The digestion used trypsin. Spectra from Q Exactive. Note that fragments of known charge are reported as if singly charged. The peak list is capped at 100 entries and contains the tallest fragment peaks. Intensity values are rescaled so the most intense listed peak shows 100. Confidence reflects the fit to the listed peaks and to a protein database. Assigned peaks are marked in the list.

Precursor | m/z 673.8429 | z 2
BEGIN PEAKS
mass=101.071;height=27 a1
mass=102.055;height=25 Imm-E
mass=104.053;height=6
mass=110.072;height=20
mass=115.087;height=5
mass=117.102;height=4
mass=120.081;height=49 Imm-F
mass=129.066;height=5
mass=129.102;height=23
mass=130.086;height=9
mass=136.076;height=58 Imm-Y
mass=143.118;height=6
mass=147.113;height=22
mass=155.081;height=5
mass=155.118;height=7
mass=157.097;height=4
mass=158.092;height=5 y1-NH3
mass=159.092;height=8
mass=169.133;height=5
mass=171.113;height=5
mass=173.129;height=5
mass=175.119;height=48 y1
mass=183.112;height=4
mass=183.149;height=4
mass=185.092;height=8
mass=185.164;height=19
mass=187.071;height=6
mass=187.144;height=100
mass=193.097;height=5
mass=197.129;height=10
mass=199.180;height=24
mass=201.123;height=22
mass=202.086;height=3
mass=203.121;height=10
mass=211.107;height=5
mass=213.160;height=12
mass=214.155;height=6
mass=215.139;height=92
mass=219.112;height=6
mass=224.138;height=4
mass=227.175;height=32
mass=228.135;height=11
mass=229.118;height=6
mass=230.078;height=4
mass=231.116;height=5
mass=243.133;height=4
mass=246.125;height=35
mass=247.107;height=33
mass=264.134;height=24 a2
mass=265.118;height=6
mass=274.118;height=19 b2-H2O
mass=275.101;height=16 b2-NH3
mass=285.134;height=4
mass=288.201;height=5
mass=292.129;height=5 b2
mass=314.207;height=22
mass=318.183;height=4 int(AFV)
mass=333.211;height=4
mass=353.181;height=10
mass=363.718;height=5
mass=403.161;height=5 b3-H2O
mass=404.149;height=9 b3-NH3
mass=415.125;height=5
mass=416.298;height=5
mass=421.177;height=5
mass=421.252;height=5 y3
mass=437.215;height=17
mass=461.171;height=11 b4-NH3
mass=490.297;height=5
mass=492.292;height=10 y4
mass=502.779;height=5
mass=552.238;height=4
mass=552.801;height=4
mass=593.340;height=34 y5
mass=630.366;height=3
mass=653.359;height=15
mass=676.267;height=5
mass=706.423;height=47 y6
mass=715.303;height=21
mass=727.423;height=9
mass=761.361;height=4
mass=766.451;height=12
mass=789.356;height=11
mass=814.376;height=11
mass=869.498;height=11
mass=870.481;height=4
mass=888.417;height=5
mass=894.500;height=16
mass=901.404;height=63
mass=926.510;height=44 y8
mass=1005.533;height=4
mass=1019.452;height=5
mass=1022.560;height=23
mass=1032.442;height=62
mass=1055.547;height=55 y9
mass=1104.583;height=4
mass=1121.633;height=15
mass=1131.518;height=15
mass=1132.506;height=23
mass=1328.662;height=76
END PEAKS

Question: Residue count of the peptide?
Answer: 11 residues.

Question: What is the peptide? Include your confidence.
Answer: QYEGYLTAFVR
How sure: 0.99

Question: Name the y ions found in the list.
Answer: y1, y3, y4, y5, y6, y8 and y9.

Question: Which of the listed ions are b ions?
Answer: b2.

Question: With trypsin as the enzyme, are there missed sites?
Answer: None present.

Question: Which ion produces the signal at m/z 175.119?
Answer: Assignment for m/z 175.119: y1, i.e. the last residue (R), charge 1+.